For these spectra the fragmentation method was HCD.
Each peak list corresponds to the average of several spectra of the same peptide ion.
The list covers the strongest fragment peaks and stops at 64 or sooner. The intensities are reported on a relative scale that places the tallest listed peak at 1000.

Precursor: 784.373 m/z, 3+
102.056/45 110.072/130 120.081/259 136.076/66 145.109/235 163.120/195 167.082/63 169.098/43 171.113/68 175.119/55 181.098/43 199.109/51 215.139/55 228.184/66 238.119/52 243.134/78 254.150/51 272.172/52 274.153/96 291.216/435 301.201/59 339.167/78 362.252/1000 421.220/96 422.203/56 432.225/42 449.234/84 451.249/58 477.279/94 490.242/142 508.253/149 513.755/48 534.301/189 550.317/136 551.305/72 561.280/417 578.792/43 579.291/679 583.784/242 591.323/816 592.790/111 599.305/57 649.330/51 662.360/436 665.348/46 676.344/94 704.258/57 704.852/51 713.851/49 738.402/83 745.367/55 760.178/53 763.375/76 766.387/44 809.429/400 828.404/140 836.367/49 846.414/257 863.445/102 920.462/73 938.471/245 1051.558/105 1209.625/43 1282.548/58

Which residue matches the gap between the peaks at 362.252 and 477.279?
gap=115.027; residue=aspartate (D); residue mass=115.027

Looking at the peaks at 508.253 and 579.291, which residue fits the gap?
A residue mass of 71.037, that of alanine (A), matches the observed gap of 71.038.

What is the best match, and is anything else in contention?
[iTRAQ4plex]-EFSAPST[Phospho]PTGTLEFAGGDAK[iTRAQ4plex] [strong, 85%] / [iTRAQ4plex]-EFSAPS[Phospho]TPTGTLEFAGGDAK[iTRAQ4plex] [very weak, 5%]

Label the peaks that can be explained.
mz,ion
102.056,E immonium
120.081,F immonium
145.109,tag ion
169.098,AP internal
171.113,PT-CO internal
181.098,PT-H2O internal
199.109,PT internal
215.139,TL internal
243.134,LE internal
274.153,b1
291.216,y1
362.252,y2
421.220,b2
477.279,y3
490.242,b3-H2O
508.253,b3
534.301,y4
561.280,b4-H2O
579.291,b4
591.323,y5
599.305,PTGTLE internal
662.360,y6
676.344,b5
745.367,b6-H2O
763.375,b6
809.429,y7
846.414,b7-H3PO4
920.462,y8-H2O
938.471,y8
1051.558,y9
1209.625,y11
1282.548,b11-H2O

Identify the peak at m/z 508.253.
What appears at m/z 508.253 is b3, namely the first 3 residues (EFS), charge 1+.